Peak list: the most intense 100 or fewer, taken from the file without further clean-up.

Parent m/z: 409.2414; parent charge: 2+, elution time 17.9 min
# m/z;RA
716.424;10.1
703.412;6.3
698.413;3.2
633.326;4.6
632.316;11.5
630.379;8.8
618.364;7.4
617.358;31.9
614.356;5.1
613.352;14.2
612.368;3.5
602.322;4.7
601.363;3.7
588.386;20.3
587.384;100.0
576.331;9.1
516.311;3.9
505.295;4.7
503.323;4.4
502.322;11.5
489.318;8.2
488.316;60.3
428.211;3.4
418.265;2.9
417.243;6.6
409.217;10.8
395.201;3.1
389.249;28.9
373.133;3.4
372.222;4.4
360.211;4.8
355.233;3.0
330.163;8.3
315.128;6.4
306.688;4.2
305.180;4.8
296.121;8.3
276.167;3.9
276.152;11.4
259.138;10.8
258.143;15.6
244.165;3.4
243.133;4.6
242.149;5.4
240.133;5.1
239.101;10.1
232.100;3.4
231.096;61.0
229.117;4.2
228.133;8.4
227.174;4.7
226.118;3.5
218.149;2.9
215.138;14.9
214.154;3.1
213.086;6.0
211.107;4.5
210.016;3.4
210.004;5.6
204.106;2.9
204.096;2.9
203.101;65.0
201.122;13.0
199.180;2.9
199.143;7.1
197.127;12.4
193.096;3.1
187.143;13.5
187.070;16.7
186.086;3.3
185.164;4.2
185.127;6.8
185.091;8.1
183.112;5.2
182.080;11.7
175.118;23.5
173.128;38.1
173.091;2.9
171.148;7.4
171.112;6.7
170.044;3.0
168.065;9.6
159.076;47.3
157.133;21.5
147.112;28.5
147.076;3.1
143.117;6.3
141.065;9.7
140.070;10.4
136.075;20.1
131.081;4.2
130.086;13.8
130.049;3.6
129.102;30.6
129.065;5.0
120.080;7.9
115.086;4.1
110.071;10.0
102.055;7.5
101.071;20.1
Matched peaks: 175.12 y1, 276.17 y2, 389.25 y3, 488.32 y4, 587.38 y5, 716.42 y6, 231.10 b2, 330.16 b3, 259.14 y2-NH3, 372.22 y3-NH3, 698.41 y6-H2O, 213.09 b2-H2O, 203.10 a2, 102.06 immonium E, 204.11 a2 M+1, 232.10 b2 M+1, 489.32 y4 M+1, 588.39 y5 M+1
Peptide call: TEVVITR [99%]
Formula: C35H64N10O12
Error: -2.8 ppm
Intensity explained: 37%
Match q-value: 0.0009
Protein: Band 4.1-like protein 1 (LOC116288924, A0A6P8HGD4)
Position in protein: 926-932
Precursor neutral mass: 816.468 Da
Cleavage: one end was not made by the enzyme
Order taken from the database: none

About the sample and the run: The sample was sourced from Actinia fragacea. Recorded for this sample: extract: SDT buffer protein extract, trypsin digest. Protein digestion was performed with trypsin. Fragmentation by HCD; spectra measured on Q Exactive HF.